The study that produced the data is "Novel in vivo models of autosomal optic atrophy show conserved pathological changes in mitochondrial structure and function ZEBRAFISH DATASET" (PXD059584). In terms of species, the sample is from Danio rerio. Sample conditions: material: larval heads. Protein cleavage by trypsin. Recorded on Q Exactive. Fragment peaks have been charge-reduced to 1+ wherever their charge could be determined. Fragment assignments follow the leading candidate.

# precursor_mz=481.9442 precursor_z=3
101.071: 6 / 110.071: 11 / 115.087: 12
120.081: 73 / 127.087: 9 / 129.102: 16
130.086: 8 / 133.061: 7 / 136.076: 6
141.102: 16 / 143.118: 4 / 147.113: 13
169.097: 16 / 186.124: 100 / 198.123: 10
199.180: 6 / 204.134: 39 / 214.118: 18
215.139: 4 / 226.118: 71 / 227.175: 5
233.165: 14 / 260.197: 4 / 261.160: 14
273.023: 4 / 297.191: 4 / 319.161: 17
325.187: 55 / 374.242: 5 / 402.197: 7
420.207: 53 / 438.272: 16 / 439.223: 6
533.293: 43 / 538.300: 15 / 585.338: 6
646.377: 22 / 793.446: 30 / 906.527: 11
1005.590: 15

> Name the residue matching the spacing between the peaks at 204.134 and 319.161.
The gap amounts to 115.027; the matching residue is aspartate (D) at residue mass 115.027.

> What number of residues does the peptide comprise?
13 amino acid residues.

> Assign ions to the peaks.
imm. Q 101.071 | imm. F 120.081 | y1-H2O 129.102 | y1-NH3 130.086 | y1 147.113 | a2 186.124 | int(PQ-CO) 198.123 | int(LI-CO) 199.180 | y2 204.134 | b2 214.118 | int(IT) 215.139 | int(PQ) 226.118 | int(LI) 227.175 | int(LF-CO) 233.165 | int(LF) 261.160 | y3 319.161 | int(VPQ) 325.187 | int(LFL) 374.242 | y4-H2O 402.197 | y4 420.207 | int(PQVL) 438.272 | y5 533.293 | b5 538.300 | int(PQVLF) 585.338 | y6 646.377 | y7 793.446 | y8 906.527 | y9 1005.590

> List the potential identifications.
1) NVPQVLFLITDGK	firm

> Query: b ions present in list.
b2 and b5.

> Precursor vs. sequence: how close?
The calculated m/z comes out at 481.9450, for an error of -1.8 ppm.

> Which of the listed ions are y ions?
y1, y2, y3, y4, y5, y6, y7, y8 and y9.

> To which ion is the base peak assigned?
m/z 186.124 is assigned as a2, that is, the first 2 residues (NV), charge 1+, minus CO.